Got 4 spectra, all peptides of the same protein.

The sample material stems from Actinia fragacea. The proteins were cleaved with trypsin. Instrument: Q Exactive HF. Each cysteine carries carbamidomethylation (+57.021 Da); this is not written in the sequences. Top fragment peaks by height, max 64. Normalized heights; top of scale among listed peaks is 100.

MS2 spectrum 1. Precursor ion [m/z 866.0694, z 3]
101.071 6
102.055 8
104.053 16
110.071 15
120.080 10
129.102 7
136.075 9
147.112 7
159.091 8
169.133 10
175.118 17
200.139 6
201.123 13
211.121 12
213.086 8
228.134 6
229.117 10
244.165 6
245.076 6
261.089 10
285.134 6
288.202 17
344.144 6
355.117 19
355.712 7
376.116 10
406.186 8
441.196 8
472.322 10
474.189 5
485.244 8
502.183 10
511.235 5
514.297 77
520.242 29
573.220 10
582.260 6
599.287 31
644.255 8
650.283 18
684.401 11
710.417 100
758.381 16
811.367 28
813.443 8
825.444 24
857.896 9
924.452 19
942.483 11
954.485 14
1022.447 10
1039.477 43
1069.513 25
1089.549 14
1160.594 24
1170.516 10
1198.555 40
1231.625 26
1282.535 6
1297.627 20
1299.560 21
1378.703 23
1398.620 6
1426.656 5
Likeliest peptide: QRAENPDLDMEVEDEDPVPEIR
Estimated probability: 99%
What each peak is:
- y_6, 710.417
- y_4, 514.297
- b_9, 1039.477
- y_10, 1198.555
- b_5, 599.287
- b_9++, 520.242
- b_7, 811.367
- y_9, 1069.513
- y_7, 825.444
- b_11, 1299.560
- y_11, 1297.627
- b_8, 924.452
- b_11++, 650.283
- y_1, 175.118
- y_2, 288.202
- immonium M, 104.053
- y_8, 954.485
- internal-DL-CO, 201.123
- b_9-NH3, 1022.447
- internal-ME, 261.089
- internal-DME, 376.116
- internal-DL, 229.117
- b_10, 1170.516
- internal-PDLD, 441.196
- b_4, 485.244
- immonium E, 102.055
- b_7++, 406.186
- internal-PD, 213.086
- y_6++, 355.712
- b_12, 1398.620
- b_11-NH3, 1282.535
- internal-ED, 245.076
- a_1, 101.071
- b_5-NH3, 582.260
- internal-DLD, 344.144
- y_12, 1426.656
- b_9-H2O++, 511.235

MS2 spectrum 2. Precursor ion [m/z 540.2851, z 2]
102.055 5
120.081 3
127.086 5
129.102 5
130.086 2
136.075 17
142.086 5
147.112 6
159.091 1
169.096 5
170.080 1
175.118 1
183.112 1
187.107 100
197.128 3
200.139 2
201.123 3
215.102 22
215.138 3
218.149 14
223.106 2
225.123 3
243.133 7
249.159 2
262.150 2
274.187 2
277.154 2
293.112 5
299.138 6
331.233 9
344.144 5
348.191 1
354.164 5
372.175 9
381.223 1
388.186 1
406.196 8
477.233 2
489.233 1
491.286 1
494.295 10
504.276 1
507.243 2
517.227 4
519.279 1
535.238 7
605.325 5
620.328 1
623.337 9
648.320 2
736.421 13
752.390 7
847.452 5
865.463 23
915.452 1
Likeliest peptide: DVELEYIAK
Estimated probability: 99%
What each peak is:
- a_2, 187.107
- y_7, 865.463
- b_2, 215.102
- immonium Y, 136.075
- y_2, 218.149
- y_6, 736.421
- y_4, 494.295
- y_3, 331.233
- internal-ELE, 372.175
- y_5, 623.337
- internal-LEY, 406.196
- internal-ELEY, 535.238
- internal-EL, 243.133
- y_1, 147.112
- b_3, 344.144
- internal-EY, 293.112
- internal-ELE-H2O, 354.164
- y_5-H2O, 605.325
- y_7-H2O, 847.452
- y_1-H2O, 129.102
- immonium E, 102.055
- internal-EL-CO, 215.138
- internal-EL-H2O, 225.123
- y_2-NH3, 201.123
- y_1-NH3, 130.086
- y_2-H2O, 200.139
- internal-YI-CO, 249.159
- internal-EYIA, 477.233
- internal-YI, 277.154
- internal-LEY-H2O, 388.186
- internal-LEYI, 519.279
- internal-YIA, 348.191

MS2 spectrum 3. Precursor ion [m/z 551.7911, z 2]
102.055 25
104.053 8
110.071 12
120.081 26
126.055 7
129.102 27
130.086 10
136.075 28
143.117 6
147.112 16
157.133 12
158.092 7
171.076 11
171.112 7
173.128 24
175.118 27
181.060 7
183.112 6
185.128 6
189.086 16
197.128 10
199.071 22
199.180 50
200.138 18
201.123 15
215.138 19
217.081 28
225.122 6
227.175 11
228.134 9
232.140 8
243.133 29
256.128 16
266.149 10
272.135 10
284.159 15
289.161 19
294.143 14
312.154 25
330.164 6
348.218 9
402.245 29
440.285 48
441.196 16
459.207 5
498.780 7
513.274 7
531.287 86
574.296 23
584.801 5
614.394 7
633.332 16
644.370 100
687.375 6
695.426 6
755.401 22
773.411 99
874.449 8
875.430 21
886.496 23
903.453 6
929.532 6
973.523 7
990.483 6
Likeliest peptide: ESIEIEINR
Estimated probability: 99%
What each peak is:
- y_5, 644.370
- y_6, 773.411
- y_4, 531.287
- internal-IE, 243.133
- y_3, 402.245
- b_2, 217.081
- y_1, 175.118
- b_3-H2O, 312.154
- a_1, 102.055
- internal-SI-CO, 173.128
- y_7, 886.496
- y_6-H2O, 755.401
- b_2-H2O, 199.071
- internal-IE-CO, 215.138
- y_2, 289.161
- internal-IN-CO, 200.138
- b_4-H2O, 441.196
- a_2, 189.086
- internal-SI, 201.123
- y_4++, 266.149
- y_2-NH3, 272.135
- internal-IN, 228.134
- y_4-H2O, 513.274
- y_1-NH3, 158.092
- y_8, 973.523
- internal-SI-H2O, 183.112
- internal-IE-H2O, 225.122
- b_3, 330.164
- b_4, 459.207

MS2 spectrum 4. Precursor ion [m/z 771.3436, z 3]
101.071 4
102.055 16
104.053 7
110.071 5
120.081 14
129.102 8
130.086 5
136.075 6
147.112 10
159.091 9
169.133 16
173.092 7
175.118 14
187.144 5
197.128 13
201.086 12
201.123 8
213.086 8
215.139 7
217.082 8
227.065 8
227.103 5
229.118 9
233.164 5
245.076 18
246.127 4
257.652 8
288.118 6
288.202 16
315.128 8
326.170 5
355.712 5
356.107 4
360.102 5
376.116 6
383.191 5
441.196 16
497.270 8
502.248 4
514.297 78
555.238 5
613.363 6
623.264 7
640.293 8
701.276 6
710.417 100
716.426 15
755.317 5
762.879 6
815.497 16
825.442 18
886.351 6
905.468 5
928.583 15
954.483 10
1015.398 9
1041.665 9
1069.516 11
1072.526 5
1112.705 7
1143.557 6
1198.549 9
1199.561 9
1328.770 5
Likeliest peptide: AENPDLDMEVEDEDPVPEIR
Estimated probability: 99%
What each peak is:
- y_6, 710.417
- y_4, 514.297
- internal-ED, 245.076
- y_7, 825.442
- immonium E, 102.055
- y_2, 288.202
- internal-PDLD, 441.196
- internal-PV-CO, 169.133
- y_1, 175.118
- internal-PV, 197.128
- b_2, 201.086
- y_9, 1069.516
- y_8, 954.483
- y_10 isotope, 1199.561
- b_9, 1015.398
- y_10, 1198.549
- internal-DL, 229.118
- b_6, 640.293
- b_3, 315.128
- internal-DL-CO, 201.123
- internal-ED-H2O, 227.065
- y_4-NH3, 497.270
- internal-ED-CO, 217.082
- y_4++, 257.652
- internal-PD, 213.086
- immonium M, 104.053
- a_2, 173.092
- b_6-NH3, 623.264
- b_8, 886.351
- internal-DME, 376.116
- y_5, 613.363
- internal-PDLDME, 701.276
- y_6++, 355.712
- internal-PE, 227.103
- internal-DED, 360.102
- b_7, 755.317
- internal-PDL, 326.170
Likely also present: ITSEALLVTQQLVK (2+), giving y_1 147.112, b_2 215.139, b_5 502.248, y_6 716.426, y_7 815.497, y_8 928.583, y_9 1041.665, y_10 1112.705, y_12 1328.770

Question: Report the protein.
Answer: vesicle-fusing ATPase (LOC116302752, A0A6P8IMB3, Actinia tenebrosa).

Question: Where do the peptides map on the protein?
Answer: DVELEYIAK (664-672), ESIEIEINR (696-704), QRAENPDLDMEVEDEDPVPEIR (707-728), AENPDLDMEVEDEDPVPEIR (709-728).

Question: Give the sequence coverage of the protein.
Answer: Residue count: 40 covered of 806 total (5%).